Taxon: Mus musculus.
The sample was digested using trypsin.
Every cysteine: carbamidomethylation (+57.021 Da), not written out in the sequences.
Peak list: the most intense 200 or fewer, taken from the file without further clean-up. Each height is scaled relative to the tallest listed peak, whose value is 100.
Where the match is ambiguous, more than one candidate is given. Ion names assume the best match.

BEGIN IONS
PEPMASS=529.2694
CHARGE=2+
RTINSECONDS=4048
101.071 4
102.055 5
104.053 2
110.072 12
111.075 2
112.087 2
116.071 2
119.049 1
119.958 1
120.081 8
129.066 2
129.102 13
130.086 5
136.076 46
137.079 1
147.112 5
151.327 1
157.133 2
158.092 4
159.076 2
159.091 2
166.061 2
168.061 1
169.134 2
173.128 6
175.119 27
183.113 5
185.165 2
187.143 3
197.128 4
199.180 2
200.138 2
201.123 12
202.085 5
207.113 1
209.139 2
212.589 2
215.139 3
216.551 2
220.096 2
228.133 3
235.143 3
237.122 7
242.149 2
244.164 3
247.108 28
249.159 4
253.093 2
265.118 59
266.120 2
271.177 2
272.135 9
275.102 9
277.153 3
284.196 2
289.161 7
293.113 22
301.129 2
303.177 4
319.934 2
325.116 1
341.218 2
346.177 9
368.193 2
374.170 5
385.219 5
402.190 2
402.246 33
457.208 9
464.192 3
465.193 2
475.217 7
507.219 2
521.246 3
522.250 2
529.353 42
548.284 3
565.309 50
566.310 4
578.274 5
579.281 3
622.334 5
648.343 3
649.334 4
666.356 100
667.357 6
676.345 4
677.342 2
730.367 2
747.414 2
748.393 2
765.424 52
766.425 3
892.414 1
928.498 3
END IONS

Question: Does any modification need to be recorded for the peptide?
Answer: No, there is none to report.

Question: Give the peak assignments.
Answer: 175.119 [y1], 289.161 [y2], 402.246 [y3], 565.309 [y4], 666.356 [y5], 765.424 [y6], 293.113 [b2], 158.092 [y1-NH3], 272.135 [y2-NH3], 385.219 [y3-NH3], 548.284 [y4-NH3], 648.343 [y5-H2O], 649.334 [y5-NH3], 747.414 [y6-H2O], 748.393 [y6-NH3], 275.102 [b2-H2O], 374.170 [b3-H2O], 475.217 [b4-H2O], 102.055 [a1], 265.118 [a2], 173.128 [internal VT-CO], 183.113 [internal VT-H2O], 200.138 [internal LN-CO], 201.123 [internal VT], 228.133 [internal LN], 112.087 [Imm-R-NH3], 136.076 [Imm-Y], 137.079 [Imm-Y iso1], 266.120 [a2 iso1], 566.310 [y4 iso1], 667.357 [y5 iso1], 766.425 [y6 iso1]

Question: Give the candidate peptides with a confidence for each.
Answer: EYVTYLNR (very high, 99%)
Likely also present: IYYHVVETGSMGAR, charge 3, m/z 528.26; its peaks: 277.153 [b2], 303.177 [y3], 521.246 [y5], 578.274 [y6], 676.345 [b5]